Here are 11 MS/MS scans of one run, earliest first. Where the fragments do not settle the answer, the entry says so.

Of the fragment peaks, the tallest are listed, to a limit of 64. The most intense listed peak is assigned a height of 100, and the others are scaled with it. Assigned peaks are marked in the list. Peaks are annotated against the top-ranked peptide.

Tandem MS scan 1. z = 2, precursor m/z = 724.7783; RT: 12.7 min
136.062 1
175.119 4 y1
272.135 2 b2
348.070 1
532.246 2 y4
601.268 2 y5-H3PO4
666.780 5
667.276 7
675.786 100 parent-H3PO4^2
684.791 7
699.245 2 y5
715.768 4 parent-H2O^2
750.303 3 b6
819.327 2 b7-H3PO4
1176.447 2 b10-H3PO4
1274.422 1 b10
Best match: RDESFDS[Phospho]NQDR
Posterior probability: 90%
Runners-up: nothing close
Protein: LPS-assembly protein LptD (lptD, Q9I5U2) | Position in protein: 592-602 | Taxon: Pseudomonas aeruginosa | Stretches of unproven order: R1-D2, E3-D6, N8-D10

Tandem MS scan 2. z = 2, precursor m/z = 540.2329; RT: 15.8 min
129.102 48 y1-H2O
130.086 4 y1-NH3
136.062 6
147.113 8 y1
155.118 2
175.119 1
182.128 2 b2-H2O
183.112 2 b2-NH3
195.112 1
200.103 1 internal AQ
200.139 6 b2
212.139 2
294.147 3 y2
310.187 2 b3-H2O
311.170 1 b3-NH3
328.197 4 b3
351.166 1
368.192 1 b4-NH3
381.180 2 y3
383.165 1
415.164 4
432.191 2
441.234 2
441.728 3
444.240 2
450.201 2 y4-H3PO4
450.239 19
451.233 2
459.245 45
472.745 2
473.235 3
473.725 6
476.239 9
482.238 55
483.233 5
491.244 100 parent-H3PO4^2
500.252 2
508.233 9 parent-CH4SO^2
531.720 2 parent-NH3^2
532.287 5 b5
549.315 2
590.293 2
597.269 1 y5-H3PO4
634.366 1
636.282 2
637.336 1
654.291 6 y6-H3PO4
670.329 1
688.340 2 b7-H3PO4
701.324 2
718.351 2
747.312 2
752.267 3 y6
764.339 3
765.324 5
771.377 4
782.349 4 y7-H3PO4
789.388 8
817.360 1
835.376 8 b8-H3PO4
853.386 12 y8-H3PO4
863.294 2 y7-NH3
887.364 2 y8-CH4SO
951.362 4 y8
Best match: KAQGFS[Phospho]SM[Oxidation]K
Posterior probability: 95%
Runners-up: KAQGFSS[Phospho]M[Oxidation]K, probability 5%
Positional isomers that this scan does not fully resolve.
Protein: Outer membrane protein OprG (oprG, Q9HWW1) | Position in protein: 156-164 | Taxon: Pseudomonas aeruginosa | Stretches of unproven order: G4-F5

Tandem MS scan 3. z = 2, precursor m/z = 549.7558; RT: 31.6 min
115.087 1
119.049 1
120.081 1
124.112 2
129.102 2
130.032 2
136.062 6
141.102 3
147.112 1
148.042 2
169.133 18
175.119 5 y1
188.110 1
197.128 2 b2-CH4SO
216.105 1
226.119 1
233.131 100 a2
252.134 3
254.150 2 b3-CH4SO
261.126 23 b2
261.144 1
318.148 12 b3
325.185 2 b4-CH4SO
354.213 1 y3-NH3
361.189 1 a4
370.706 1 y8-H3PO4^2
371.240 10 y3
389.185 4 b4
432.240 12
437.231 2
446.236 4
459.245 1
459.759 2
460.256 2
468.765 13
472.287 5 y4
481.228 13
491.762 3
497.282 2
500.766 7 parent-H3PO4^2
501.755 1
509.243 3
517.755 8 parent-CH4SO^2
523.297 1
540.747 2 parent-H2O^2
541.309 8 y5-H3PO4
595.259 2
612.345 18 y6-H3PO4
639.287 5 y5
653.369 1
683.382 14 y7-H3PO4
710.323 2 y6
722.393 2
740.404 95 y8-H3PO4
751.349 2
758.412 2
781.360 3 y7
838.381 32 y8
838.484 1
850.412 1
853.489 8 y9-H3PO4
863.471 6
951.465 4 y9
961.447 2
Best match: M[Oxidation]IGAAS[Phospho]TPVR
Posterior probability: 95%
Runners-up: nothing close
Protein: Sulfate transport system permease protein CysW (cysW_1, A0A9P1VV58) | Position in protein: 1-10 | Taxon: Pseudomonas aeruginosa | Stretches of unproven order: P8-V9

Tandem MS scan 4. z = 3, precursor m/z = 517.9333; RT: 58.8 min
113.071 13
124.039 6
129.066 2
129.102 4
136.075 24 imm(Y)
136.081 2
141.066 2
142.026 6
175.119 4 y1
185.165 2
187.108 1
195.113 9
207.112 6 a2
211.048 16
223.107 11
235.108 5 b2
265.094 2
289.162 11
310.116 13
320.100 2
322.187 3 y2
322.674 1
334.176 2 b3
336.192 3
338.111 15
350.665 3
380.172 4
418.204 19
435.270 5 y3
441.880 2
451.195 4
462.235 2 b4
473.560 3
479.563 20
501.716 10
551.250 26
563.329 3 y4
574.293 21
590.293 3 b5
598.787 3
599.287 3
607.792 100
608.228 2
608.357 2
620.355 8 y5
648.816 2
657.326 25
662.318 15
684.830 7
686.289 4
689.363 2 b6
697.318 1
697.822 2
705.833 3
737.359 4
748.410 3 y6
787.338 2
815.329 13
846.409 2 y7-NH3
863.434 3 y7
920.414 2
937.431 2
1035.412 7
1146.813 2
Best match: AYVQQVDQGQIFR
Posterior probability: 90%
Runners-up: nothing close
Protein: Glycine zipper 2TM domain-containing protein (PA1053, Q9I4S1) | Position in protein: 124-136 | Taxon: Pseudomonas aeruginosa | Stretches of unproven order: A1-Y2

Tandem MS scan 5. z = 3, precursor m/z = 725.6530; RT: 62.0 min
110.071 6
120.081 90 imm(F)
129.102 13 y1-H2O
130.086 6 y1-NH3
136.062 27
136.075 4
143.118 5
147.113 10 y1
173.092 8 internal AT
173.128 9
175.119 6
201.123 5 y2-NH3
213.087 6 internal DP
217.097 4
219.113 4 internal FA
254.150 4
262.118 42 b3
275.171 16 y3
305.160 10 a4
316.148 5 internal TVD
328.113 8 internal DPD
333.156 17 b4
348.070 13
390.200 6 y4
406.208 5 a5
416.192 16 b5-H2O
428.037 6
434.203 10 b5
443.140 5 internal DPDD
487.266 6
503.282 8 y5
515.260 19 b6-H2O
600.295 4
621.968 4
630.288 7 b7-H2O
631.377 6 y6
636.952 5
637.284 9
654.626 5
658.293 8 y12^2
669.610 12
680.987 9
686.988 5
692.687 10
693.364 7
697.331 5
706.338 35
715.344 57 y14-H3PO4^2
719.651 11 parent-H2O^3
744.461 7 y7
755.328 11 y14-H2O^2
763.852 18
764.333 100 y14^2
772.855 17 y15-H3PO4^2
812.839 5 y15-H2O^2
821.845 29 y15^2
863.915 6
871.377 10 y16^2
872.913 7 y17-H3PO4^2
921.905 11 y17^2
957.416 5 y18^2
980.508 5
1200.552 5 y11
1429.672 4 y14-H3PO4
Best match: GGFATVDPDDSSS[Phospho]DIKLDGAK
Posterior probability: 35%
Runners-up: GGFATVDPDDSS[Phospho]SDIKLDGAK, probability 35%; GGFATVDPDDS[Phospho]SSDIKLDGAK, probability 25%
Positional isomers that this scan does not fully resolve.
Protein: Outer membrane protein OprG (oprG, Q9HWW1) | Position in protein: 36-56 | Taxon: Pseudomonas aeruginosa

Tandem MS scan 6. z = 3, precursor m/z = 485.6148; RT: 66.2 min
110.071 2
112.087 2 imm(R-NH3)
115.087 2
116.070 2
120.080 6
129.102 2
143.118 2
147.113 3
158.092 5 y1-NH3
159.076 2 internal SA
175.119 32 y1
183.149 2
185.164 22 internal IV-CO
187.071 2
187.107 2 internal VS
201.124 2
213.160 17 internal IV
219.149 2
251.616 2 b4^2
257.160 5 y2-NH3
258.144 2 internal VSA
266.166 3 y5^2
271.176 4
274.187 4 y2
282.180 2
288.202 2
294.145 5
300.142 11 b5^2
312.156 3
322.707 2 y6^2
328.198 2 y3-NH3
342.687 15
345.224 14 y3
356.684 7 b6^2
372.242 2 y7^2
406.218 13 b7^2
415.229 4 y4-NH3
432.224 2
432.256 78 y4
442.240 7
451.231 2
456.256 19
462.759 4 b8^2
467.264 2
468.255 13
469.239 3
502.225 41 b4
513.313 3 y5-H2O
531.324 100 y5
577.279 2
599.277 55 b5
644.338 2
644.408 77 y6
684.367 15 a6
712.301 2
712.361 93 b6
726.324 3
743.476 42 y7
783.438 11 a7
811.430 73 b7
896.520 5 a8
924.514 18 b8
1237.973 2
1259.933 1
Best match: TREDPIVIVSAVR
Posterior probability: 99%
Runners-up: nothing close
Protein: Probable acyl-CoA thiolase (PA2553, Q9I0T1) | Position in protein: 2-14 | Taxon: Pseudomonas aeruginosa | Stretches of unproven order: T1-D4

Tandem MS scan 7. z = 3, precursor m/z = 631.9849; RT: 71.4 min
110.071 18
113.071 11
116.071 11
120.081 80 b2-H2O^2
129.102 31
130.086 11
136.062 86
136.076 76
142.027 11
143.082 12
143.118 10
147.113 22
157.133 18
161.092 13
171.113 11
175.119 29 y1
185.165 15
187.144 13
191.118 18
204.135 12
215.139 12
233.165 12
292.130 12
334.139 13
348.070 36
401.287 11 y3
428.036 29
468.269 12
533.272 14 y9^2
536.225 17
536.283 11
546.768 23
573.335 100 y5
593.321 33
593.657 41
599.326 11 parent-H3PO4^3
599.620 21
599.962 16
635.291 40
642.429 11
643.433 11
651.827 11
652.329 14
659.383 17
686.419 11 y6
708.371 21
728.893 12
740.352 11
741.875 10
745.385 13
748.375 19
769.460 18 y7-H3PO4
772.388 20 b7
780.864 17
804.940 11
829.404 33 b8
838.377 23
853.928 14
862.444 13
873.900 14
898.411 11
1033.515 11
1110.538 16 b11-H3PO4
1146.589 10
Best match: KQEVESAGPTT[Phospho]IGDLIR
Posterior probability: 80%
Runners-up: KQEVESAGPT[Phospho]TIGDLIR, probability 10%
Positional isomers that this scan does not fully resolve.
Protein: Small ribosomal subunit protein bS1 (rpsA, Q9HZ71) | Position in protein: 536-552 | Taxon: Pseudomonas aeruginosa

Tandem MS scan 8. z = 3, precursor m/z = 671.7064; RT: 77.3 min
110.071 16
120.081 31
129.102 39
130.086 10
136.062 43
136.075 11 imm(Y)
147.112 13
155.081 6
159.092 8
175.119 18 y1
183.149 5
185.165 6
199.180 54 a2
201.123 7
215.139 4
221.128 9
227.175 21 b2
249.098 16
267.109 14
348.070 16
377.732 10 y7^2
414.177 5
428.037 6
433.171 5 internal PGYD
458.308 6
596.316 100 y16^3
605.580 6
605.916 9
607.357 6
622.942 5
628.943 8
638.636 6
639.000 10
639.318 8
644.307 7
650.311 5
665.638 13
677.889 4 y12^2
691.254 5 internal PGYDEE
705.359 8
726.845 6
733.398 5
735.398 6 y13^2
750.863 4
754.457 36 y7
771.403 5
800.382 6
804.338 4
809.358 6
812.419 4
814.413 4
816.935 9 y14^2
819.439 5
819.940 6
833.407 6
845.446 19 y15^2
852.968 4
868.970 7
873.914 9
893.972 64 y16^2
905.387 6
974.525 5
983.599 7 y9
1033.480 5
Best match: ILPGYDEELTKPVAQALR
Posterior probability: 90%
Runners-up: nothing close
Protein: Dihydrolipoyl dehydrogenase (lpdV, Q9I1L9) | Position in protein: 212-229 | Taxon: Pseudomonas aeruginosa | Stretches of unproven order: E7-L9, T10-K11, P12-L17

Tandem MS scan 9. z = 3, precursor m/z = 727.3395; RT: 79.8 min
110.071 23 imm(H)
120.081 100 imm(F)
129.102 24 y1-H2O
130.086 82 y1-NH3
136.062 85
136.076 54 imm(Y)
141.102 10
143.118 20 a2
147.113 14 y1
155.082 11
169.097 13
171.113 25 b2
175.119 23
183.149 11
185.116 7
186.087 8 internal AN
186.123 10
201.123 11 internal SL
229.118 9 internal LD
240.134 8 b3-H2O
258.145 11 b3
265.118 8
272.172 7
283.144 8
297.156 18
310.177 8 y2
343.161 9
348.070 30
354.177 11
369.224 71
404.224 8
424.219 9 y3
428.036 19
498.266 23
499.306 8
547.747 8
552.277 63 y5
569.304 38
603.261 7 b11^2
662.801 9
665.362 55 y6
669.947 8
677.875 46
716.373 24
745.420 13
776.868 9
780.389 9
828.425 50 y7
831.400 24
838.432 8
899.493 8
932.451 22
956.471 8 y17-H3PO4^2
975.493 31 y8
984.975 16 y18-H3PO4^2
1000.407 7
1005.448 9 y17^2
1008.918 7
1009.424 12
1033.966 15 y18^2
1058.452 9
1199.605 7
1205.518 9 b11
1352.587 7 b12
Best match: LGSLDLHSS[Phospho]SQFYLGANYK
Posterior probability: 40%
Runners-up: LGSLDLHS[Phospho]SSQFYLGANYK, probability 35%; LGSLDLHSSS[Phospho]QFYLGANYK, probability 20%
Positional isomers that this scan does not fully resolve.
Protein: PhoP/Q and low Mg2+ inducible outer membrane protein H1 (oprH, G3XD11) | Position in protein: 181-199 | Taxon: Pseudomonas aeruginosa

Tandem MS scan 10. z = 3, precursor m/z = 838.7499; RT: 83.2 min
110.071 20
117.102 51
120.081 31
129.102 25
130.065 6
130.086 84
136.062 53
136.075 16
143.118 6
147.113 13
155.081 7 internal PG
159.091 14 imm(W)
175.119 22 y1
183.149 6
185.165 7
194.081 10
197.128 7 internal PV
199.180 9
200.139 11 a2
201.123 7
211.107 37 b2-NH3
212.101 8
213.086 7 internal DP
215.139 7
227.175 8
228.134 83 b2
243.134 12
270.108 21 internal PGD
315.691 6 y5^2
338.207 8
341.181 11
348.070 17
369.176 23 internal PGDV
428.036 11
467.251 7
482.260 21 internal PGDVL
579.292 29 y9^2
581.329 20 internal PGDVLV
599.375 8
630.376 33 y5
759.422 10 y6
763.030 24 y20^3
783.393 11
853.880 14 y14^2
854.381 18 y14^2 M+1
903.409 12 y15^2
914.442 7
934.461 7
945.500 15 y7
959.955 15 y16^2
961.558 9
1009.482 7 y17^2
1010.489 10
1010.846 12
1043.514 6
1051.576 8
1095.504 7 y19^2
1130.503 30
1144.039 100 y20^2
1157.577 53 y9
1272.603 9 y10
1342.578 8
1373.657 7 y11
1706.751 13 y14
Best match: VQPGDVLVSDMTDPDWEPVMKR
Posterior probability: 90%
Runners-up: nothing close
Protein: Phosphoenolpyruvate synthase (ppsA, Q02KR1) | Position in protein: 383-404 | Taxon: Pseudomonas aeruginosa | Stretches of unproven order: V1-Q2, G4-D5, S9-M11, P14-D15, P18-K21

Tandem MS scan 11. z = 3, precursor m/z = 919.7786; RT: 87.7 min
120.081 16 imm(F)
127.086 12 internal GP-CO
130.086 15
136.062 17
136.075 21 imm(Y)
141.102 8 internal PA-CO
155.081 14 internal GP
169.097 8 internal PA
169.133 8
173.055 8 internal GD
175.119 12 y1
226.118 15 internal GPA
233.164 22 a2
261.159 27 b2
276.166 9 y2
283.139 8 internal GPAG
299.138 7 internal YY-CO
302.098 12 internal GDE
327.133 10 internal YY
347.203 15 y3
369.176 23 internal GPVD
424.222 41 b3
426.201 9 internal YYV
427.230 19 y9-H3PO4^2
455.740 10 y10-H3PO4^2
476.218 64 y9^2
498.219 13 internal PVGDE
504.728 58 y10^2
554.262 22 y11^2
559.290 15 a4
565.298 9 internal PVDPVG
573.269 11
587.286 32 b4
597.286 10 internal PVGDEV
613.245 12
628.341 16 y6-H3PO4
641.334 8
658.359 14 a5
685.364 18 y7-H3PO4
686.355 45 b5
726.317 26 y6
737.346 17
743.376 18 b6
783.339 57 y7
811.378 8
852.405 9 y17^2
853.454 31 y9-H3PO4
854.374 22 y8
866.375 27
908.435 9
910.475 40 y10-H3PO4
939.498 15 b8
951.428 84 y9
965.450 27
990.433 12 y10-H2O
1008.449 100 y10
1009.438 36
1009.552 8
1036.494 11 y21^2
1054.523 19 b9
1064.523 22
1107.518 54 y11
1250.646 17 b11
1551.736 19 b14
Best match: FIYYVGPVDPVGDEVVGPAGPT[Phospho]TATR
Posterior probability: 50%
Runners-up: FIYYVGPVDPVGDEVVGPAGPTT[Phospho]ATR, probability 45%
Positional isomers that this scan does not fully resolve.
Protein: Fumarate hydratase class I (PA4333, Q9HW68) | Position in protein: 371-396 | Taxon: Pseudomonas aeruginosa

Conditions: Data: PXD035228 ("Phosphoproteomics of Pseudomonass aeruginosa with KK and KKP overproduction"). Species: Pseudomonas aeruginosa PAO1. The sample: strain: PAO1; genotype: overexpression of pfkA-pfkB-pfpC (KKP) from pHERD20T; treatment: L-arabinose induction; medium: LB with ampicillin. The digestion used trypsin. Recorded with HCD fragmentation (instrument: Q Exactive HF).